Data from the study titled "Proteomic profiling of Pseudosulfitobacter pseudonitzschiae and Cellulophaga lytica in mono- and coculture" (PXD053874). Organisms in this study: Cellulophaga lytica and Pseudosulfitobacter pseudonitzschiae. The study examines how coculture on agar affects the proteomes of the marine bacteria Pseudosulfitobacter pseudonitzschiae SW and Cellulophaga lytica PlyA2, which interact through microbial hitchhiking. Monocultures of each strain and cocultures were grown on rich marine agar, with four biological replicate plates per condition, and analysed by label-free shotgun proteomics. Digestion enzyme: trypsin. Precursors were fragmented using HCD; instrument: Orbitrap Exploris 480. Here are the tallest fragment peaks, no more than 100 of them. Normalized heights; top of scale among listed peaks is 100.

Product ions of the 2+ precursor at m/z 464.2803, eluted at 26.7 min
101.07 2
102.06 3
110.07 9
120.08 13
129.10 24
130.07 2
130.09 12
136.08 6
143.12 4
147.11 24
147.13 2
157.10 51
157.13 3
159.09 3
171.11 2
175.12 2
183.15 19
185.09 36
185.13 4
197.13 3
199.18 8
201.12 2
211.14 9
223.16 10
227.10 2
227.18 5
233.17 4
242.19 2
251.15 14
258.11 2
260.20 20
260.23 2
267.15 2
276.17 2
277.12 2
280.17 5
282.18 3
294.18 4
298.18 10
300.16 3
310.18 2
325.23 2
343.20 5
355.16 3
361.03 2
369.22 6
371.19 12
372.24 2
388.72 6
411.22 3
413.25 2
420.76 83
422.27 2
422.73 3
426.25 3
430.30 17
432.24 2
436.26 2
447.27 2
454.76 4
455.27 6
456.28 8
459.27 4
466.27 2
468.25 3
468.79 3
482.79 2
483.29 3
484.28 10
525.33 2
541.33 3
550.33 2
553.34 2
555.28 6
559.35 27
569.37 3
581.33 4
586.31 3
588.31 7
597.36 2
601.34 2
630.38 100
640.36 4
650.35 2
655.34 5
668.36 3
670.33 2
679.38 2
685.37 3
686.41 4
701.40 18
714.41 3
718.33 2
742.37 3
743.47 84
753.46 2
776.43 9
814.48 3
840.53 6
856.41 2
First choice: SPLAEGILK
Match confidence: confident, 99%
Lower-ranked matches: nothing close
PTMs: none
Precursor error: +2.5 ppm
Matched intensity: 71%
Bond coverage: 8 of 8
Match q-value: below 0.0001
From protein: protein-tyrosine-phosphatase (Celly_0002, F0REP5)
Protein's organism: Cellulophaga lytica
Residues the ladder does not order: none
Annotation: y1 at 147.11; y2 at 260.20; y4 at 430.30; y5 at 559.35; y6 at 630.38; y7 at 743.47; y7++ at 372.24; y8++ at 420.76; b2 at 185.09; b3 at 298.18; b6 at 555.28; b7 at 668.36; y1-H2O at 129.10; y1-NH3 at 130.09; y2-H2O at 242.19; y5-H2O at 541.33; b3-H2O at 280.17; b7-H2O at 650.35; a2 at 157.10; a7 at 640.36; precursor-H2O++ at 455.27; int(GI-CO) at 143.12; int(LA-CO) at 157.13; int(GI) at 171.11; int(PL-CO) at 183.15; int(LA) at 185.13; int(IL-CO) at 199.18; int(PL) at 211.14; int(IL) at 227.18; int(AEG) at 258.11; int(PLA) at 282.18; int(EGI) at 300.16; int(LAEG) at 371.19; int(PLAE) at 411.22; int(PLAEG) at 468.25; int(PLAEGI) at 581.33; imm(E) at 102.06